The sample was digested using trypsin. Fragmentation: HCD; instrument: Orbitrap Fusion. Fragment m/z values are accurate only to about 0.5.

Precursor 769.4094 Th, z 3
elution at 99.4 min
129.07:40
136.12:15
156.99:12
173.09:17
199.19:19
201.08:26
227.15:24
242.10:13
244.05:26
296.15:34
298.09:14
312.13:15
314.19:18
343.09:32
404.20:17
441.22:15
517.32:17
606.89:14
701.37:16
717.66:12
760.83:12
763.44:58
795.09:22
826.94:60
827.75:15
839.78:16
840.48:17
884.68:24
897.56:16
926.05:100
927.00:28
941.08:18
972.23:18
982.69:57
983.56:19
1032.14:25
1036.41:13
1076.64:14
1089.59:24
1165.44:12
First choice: QDVLGDLMSRN[+0.9840]FIDAIIKEK
Confidence: good
Alternatives: QDVLGDLMSR[+0.9840]NFIDAIIKEK (speculative)
Modified residues: deamidation on N11
Elemental formula: C101H168N26O33S
Calculated monoisotopic mass: 2305.1988 Da
Explained intensity: 51%
Cleavages seen: 10 of 19
Peak assignments for the leading candidate:
y16++ 926.05
p-H2O+++ 763.44
y17++ 982.69
y1-H2O 129.07
b3 343.09
b2 244.05
y18++ 1032.14
y19++ 1089.59
b2-NH3 227.15
y4 517.32
y3 404.20
y14++ 839.78
y6 701.37
y15++ 897.56
b11-H2O++ 606.89
y9 1076.64